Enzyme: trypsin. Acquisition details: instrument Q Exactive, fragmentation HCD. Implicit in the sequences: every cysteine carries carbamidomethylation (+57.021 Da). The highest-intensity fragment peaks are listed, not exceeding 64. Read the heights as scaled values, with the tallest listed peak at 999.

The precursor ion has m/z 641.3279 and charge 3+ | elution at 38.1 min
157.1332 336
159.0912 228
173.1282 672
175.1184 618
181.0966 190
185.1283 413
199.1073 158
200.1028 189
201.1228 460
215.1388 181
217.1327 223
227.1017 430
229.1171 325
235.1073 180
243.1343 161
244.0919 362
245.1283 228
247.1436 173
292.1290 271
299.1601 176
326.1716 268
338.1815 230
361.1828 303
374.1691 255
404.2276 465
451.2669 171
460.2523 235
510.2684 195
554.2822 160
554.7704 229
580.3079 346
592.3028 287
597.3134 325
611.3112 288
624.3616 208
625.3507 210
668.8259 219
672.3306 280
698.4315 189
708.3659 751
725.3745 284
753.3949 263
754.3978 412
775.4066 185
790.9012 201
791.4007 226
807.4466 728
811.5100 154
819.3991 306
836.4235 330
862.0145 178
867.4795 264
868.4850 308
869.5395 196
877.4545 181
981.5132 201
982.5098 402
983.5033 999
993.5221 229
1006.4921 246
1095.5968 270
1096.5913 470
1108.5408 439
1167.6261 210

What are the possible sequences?
FPEVLDIN(deam)GEPLHVGER
Certainty: 0.99

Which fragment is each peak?
175.1184 -> y_1; 361.1828 -> y_3; 181.0966 -> y_3 2+; 460.2523 -> y_4; 597.3134 -> y_5; 299.1601 -> y_5 2+; 807.4466 -> y_7; 404.2276 -> y_7 2+; 993.5221 -> y_9; 1108.5408 -> y_10; 554.7704 -> y_10 2+; 611.3112 -> y_11 2+; 668.8259 -> y_12 2+; 725.3745 -> y_13 2+; 592.3028 -> y_16 3+; 245.1283 -> b_2; 374.1691 -> b_3; 217.1327 -> a_2; 326.1716 -> int(PEV); 554.2822 -> int(PEVLD)